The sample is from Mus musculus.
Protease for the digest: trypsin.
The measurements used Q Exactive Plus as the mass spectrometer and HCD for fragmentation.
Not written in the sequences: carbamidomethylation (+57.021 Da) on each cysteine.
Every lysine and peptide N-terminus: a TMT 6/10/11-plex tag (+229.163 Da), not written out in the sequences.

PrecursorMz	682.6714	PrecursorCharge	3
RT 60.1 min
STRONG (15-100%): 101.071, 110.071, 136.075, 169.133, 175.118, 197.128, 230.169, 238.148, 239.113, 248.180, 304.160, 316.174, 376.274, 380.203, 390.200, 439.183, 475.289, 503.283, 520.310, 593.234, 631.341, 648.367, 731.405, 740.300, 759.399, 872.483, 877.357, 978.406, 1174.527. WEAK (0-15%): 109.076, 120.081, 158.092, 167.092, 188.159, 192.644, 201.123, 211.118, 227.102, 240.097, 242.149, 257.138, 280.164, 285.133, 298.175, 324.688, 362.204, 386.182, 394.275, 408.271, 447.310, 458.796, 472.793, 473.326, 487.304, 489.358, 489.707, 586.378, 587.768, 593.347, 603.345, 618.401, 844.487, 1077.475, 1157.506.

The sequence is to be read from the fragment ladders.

Taking the precursor at m/z 682.6714 with its charge of 3+, we get a neutral mass of 2044.992 Da.

Beginning at water plus a proton (19.018), read the y ions from the C-terminus:
y1 175.118: +156.100 = R
y2 304.160: +129.042 = E
y4 593.234: +289.074 = possibly C(+57.02) + E
y5 740.300: +147.066 = F
y6 877.357: +137.057 = H
y7 978.406: +101.049 = T
y8 1077.475: +99.069 = V
y9 1174.527: +97.052 = P
From: last y ion; to: whole peptide (MH+); difference: 871.47 = a stretch of undetermined residues

b series, N-terminal residue first, counted from a proton (1.007):
b1 390.200: +389.193 = C(+57.02) with the terminal +229.16
b2 503.283: +113.083 = L/I
b3 631.341: +128.058 = Q
b4 759.399: +128.058 = Q
b5 872.483: +113.084 = L/I

Together the steps give CLQQLPVTHF<gap 289.074>ER, with each open stretch written as its mass. Read L as L or I.

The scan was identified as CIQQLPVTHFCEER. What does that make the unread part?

C(cam)E weighs 289.073, for the gap of 289.074.
Total: 2045.003 Da calculated, 2044.992 Da from the precursor.

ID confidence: 99%
Matched peaks: imm Q (101.07), imm H (110.07), imm F (120.08), y1-NH3 (158.09), internal PV-CO (169.13), y1 (175.12), internal PV (197.13), internal VT (201.12), internal TH-CO (211.12), whole tag (230.17), internal TH (239.11), internal IQ (242.15), internal HF-CO (257.14), internal PVT-H2O (280.16), internal HF (285.13), internal PVT (298.18), y2 (304.16), a1 (362.20), internal THF (386.18), b1 (390.20), y6 2+ (439.18), a2 (475.29), y7 2+ (489.71), b2 (503.28), y9 2+ (587.77), y4 (593.23), a3 (603.35), b3 (631.34), a4 (731.41), y5 (740.30), b4 (759.40), a5 (844.49), b5 (872.48), y6 (877.36), y7 (978.41), y8 (1077.48), y9-NH3 (1157.51), y9 (1174.53)